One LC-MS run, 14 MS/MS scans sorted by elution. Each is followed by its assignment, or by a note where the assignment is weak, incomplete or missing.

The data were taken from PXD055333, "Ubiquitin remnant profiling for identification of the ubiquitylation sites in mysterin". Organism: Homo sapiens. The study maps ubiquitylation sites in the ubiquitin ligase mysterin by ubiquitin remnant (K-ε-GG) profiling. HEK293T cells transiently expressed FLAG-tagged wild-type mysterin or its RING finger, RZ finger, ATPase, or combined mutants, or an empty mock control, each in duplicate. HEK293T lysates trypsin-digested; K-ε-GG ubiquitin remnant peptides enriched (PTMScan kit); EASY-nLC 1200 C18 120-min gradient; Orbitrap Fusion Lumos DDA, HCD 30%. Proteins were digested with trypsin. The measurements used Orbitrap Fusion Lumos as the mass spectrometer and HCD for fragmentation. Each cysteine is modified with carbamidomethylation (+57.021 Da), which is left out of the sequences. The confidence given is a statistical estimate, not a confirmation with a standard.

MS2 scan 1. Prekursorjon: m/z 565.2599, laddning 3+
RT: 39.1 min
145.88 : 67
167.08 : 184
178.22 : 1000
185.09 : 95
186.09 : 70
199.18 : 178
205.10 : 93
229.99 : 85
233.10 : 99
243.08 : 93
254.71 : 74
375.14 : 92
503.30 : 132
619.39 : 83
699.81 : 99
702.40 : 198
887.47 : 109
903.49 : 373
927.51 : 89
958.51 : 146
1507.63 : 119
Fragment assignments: a2+ at 233.10, b2-H2O+ at 243.08, internal MDQ at 375.14, y3+ at 503.30, y5+ at 702.40, y7+ at 887.47, y8+ at 958.51
Peptide: EMDQTMAANAQK(+114.04)NK
Conf.: highly likely, 85%
Alternative assignments: n/a

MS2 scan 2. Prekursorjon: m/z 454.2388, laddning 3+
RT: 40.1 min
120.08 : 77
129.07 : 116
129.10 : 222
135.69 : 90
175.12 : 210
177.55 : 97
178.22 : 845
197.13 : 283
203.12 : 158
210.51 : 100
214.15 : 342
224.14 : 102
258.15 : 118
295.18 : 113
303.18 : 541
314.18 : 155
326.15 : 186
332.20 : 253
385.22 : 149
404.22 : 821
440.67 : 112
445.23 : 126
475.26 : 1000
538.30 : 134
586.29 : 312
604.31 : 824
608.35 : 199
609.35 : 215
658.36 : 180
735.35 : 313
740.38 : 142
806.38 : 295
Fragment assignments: internal GA at 129.07, y1+ at 175.12, a2+ at 214.15, b2-H2O+ at 224.14, b3-H2O+ at 295.18, y3+ at 303.18, internal AK(+114.04) at 314.18, internal AK(+114.04)A at 385.22, y4+ at 404.22, y5+ at 475.26, b4-NH3+ at 538.30, y6-H2O+ at 586.29, y6+ at 604.31, b5-H2O+ at 608.35, y7+ at 735.35, b6-NH3+ at 740.38, y8+ at 806.38
Peptide: QIAK(+114.04)AMEATGAR
Conf.: almost certain, 99%
Alternative assignments: n/a

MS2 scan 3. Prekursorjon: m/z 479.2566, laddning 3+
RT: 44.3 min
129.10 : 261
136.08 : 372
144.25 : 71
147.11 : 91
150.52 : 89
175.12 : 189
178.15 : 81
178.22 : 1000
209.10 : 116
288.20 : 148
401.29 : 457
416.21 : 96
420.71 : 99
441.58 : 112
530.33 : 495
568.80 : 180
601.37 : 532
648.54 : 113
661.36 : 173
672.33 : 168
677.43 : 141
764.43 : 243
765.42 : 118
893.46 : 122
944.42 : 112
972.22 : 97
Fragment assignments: immonium Y at 136.08, y1+ at 175.12, y2+ at 288.20, y3+ at 401.29, y4+ at 530.33, y9++ at 568.80, y5+ at 601.37, b5+ at 672.33, y6+ at 764.43, y7+ at 893.46
Peptide: GK(+114.04)DKEYAEIIR
Conf.: highly likely, 90%
Alternative assignments: GKDK(+114.04)EYAEIIR [less likely, 10%]

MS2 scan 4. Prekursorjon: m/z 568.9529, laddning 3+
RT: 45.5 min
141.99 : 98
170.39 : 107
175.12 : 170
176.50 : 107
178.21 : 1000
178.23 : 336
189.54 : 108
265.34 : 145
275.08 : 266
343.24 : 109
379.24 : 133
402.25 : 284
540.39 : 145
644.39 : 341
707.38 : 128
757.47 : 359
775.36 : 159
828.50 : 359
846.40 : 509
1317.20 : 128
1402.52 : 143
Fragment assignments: y1+ at 175.12, b2+ at 275.08, y5++ at 379.24, y3+ at 402.25, y4+ at 644.39, y12-NH3++ at 707.38, y5+ at 757.47, y6+ at 828.50
Peptide: NCQASTSQALK(+114.04)NIR
Conf.: highly likely, 90%
Alternative assignments: n/a

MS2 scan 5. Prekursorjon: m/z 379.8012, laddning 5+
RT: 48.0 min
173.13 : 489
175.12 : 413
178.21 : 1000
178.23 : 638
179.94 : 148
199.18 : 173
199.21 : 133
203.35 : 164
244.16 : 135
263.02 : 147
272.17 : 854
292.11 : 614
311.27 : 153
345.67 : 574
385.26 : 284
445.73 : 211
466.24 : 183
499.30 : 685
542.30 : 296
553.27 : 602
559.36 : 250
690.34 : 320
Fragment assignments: y1+ at 175.12, y6++ at 345.67, y8++ at 445.73, y4+ at 466.24, y5+ at 553.27, y6+ at 690.34
Peptide: K(+114.04)DIKGSYVSIHSSGFR
Conf.: about even, 50%
Alternative assignments: KDIK(+114.04)GSYVSIHSSGFR [about even, 40%]

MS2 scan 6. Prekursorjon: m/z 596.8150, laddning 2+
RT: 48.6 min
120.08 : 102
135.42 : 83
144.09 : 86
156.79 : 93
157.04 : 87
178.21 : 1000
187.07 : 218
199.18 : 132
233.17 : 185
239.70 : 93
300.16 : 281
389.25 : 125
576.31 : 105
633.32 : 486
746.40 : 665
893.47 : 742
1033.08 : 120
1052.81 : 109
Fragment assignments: immonium F at 120.08, b2+ at 187.07, b3+ at 300.16, y2+ at 389.25, y4+ at 633.32, y5+ at 746.40, y6+ at 893.47
Peptide: GEIFLDEK(+114.04)K
Conf.: about even, 60%
Alternative assignments: GEIFLDEKK(+114.04) [about even, 40%]

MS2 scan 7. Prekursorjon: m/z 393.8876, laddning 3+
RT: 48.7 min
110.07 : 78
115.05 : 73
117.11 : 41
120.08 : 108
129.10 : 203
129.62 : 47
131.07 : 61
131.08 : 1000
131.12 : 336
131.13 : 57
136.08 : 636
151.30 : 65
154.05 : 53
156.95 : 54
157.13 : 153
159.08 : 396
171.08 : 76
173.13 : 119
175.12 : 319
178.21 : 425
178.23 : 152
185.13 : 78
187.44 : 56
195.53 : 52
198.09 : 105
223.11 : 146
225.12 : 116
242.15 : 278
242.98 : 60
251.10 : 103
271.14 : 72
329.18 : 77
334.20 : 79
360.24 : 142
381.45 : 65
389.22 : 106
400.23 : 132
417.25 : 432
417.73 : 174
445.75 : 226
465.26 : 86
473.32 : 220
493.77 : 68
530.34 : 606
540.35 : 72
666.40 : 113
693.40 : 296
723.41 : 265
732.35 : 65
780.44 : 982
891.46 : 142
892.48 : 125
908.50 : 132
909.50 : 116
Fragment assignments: a2+ at 131.08, immonium Y at 136.08, internal AL-CO at 157.13, b2+ at 159.08, y1+ at 175.12, internal AL at 185.13, internal SY-CO at 223.11, internal LQ at 242.15, internal SY at 251.10, internal LQS at 329.18, y2-NH3+ at 400.23, y2+ at 417.25, y6-H2O++ at 445.75, y3+ at 530.34, y4+ at 693.40, y5+ at 780.44, y6-NH3+ at 891.46, y6+ at 908.50
Peptide: SALQSYLK(+114.04)R
Conf.: almost certain, 99%
Alternative assignments: n/a

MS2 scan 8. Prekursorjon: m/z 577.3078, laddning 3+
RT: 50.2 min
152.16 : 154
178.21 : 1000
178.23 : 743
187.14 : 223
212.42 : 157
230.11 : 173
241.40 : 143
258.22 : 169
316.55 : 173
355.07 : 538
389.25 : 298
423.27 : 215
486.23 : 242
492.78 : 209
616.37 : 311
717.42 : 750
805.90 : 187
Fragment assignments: b2+ at 230.11, y2+ at 389.25, b4+ at 486.23, y4+ at 616.37, y5+ at 717.42
Peptide: TQQQVEAEVTNIK(+114.04)K
Conf.: more likely than not, 80%
Alternative assignments: TQQQVEAEVTNIKK(+114.04) [less likely, 10%]

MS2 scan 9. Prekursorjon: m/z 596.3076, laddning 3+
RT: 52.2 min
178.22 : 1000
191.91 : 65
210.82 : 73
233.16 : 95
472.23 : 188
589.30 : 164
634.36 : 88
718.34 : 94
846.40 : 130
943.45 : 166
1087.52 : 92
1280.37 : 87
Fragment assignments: y8++ at 472.23, y4+ at 589.30, y5+ at 718.34, y7+ at 846.40, y8+ at 943.45, y10+ at 1087.52
Peptide: KVPDFLGSPGAEGK(+114.04)DR
Conf.: highly likely, 90%
Alternative assignments: n/a

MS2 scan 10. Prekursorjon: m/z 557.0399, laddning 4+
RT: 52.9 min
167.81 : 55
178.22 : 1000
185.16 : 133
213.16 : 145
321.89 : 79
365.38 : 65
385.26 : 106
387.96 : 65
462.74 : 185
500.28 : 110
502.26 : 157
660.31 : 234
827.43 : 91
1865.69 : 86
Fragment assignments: a2+ at 185.16, b2+ at 213.16, y3+ at 385.26, y4+ at 500.28, y5+ at 660.31
Peptide: VLEPVRPK(+114.04)EASSSACDLPR
Conf.: about even, 60%
Alternative assignments: n/a

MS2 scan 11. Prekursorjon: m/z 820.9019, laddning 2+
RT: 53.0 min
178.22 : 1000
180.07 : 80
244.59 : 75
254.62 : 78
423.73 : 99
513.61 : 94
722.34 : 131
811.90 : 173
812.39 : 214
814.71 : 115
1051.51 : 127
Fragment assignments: y6+ at 722.34, p-H2O++ at 811.90, p-NH3++ at 812.39, y8+ at 1051.51
Peptide: QAINYSK(+114.04)SLDMEK
Conf.: about even, 60%
Alternative assignments: n/a

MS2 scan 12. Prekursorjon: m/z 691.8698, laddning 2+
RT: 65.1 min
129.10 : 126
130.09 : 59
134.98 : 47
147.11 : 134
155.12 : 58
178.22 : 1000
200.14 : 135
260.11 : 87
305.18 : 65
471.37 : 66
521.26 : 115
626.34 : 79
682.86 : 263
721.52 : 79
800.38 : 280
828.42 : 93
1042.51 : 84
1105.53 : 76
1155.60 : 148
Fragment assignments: y1-H2O+ at 129.10, y1-NH3+ at 130.09, y1+ at 147.11, a2+ at 200.14, p-H2O++ at 682.86, y6+ at 800.38, y7+ at 1042.51, b8-H2O+ at 1105.53, y8+ at 1155.60
Peptide: QVLK(+114.04)YDDFLK
Conf.: highly likely, 90%
Alternative assignments: n/a

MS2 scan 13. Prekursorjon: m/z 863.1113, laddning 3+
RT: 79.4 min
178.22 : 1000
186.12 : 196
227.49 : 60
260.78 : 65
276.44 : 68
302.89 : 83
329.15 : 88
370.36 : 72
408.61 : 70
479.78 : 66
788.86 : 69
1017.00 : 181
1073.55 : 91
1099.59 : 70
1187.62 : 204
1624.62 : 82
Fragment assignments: a2+ at 186.12, b3+ at 329.15, y16++ at 1017.00, y17++ at 1073.55, y19++ at 1187.62
Peptide: NVDLLSDMVQEHDEPILK(+114.04)HLK
Conf.: about even, 50%
Alternative assignments: NVDLLSDMVQEHDEPILKHLK(+114.04) [less likely, 10%]

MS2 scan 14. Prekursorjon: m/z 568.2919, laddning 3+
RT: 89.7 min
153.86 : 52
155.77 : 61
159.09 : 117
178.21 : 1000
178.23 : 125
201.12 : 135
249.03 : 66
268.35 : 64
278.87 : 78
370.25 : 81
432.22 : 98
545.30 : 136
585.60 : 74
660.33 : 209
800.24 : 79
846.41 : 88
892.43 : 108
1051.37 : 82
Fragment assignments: immonium W at 159.09, a2+ at 201.12, y4+ at 432.22, y5+ at 545.30, y6+ at 660.33, y7+ at 846.41
Peptide: DLK(+114.04)LCLWDLAEGR
Conf.: highly likely, 90%
Alternative assignments: n/a